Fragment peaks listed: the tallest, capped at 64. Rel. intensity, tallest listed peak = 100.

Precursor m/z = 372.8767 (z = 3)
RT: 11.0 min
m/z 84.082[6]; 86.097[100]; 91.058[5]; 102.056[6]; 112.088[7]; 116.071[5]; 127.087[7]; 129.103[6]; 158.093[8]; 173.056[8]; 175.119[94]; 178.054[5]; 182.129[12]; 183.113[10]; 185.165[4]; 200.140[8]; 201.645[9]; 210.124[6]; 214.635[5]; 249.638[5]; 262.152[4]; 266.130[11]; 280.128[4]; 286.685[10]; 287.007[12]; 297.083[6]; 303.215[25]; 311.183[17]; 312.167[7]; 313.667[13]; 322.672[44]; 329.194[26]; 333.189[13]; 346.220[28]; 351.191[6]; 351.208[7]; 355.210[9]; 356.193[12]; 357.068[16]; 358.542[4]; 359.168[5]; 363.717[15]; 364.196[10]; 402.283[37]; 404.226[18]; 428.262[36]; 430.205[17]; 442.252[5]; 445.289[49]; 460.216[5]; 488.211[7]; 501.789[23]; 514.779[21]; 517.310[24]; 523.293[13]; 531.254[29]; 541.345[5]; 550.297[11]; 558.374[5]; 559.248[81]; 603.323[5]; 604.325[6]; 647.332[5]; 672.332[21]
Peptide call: ASRDEIVK[Carbamyl]R
Confidence in the match: 90%
Modifications: carbamylation on K8 | Molecular formula: C45H81N17O16 | Calculated monoisotopic mass: 1115.6047 Da | Mass error: +3.2 ppm | Share of listed intensity explained: 54% | Cleavages seen: 7 of 8 | Species: Candidatus Nitrospira | Precursor neutral mass: 1115.608 Da | Residues the ladder does not order: S2-R3
Identified fragments: imm L/I 86.097 | y1 175.119 | b5 559.248 | y3 445.289 | y3-NH3 428.262 | a5 531.254 | y2 346.220 | y2-NH3 329.194 | b6 672.332 | y8-NH3^2+ 514.779 | b4 430.205 | y8^2+ 523.293 | b3^2+ 158.093 | imm R-NH3 112.088 | SRDE internal 488.211 | imm E 102.056 | SRD internal 359.168 | y4-NH3 541.345 | y3-NH3^2+ 214.635 | y4 558.374 | b5^2+ 280.128

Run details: The specimen is from Candidatus Nitrospira inopinata. The digesting enzyme was trypsin. Instrument: Q Exactive HF (fragmentation by HCD).